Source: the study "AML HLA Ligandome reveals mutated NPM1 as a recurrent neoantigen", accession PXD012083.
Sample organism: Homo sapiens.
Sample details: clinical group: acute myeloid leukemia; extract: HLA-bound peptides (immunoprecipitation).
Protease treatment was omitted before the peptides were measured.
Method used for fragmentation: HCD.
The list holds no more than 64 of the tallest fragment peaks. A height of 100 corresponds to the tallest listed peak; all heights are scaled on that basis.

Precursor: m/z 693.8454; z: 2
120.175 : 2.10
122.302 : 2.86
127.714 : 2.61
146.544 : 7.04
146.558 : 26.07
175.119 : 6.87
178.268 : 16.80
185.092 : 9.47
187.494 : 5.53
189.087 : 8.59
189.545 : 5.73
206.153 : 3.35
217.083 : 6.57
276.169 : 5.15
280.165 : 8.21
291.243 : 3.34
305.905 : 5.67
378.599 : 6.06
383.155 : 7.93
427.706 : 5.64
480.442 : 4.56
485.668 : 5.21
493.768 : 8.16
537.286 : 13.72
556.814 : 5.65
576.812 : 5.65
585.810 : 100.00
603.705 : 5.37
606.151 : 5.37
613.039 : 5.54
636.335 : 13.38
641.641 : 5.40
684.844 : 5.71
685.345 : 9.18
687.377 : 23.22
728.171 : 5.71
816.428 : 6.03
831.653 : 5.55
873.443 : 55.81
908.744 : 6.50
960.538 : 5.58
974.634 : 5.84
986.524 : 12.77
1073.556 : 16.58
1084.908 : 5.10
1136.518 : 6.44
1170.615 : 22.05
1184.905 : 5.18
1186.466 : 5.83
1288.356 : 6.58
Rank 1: DTPSLGEGPEKTR
Estimated confidence: very strong, 99%
Chemical formula: C57H95N17O23
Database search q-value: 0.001
Taxon: Homo sapiens
Measured neutral mass: 1385.676 Da
Order not fixed by the main ion series: G8-K11
Peak labels: {"y1+": 175.119, "int. PS": 185.092, "a2+": 189.087, "b2+": 217.083, "y2+": 276.169, "b4-H2O+": 383.155, "y9++": 493.768, "y10++": 537.286, "y11-H2O++": 576.812, "y11++": 585.810, "y12++": 636.335, "p-H2O++": 684.844, "p-NH3++": 685.345, "y6+": 687.377, "y7+": 816.428, "y8+": 873.443, "y9+": 986.524, "y10+": 1073.556, "y11+": 1170.615}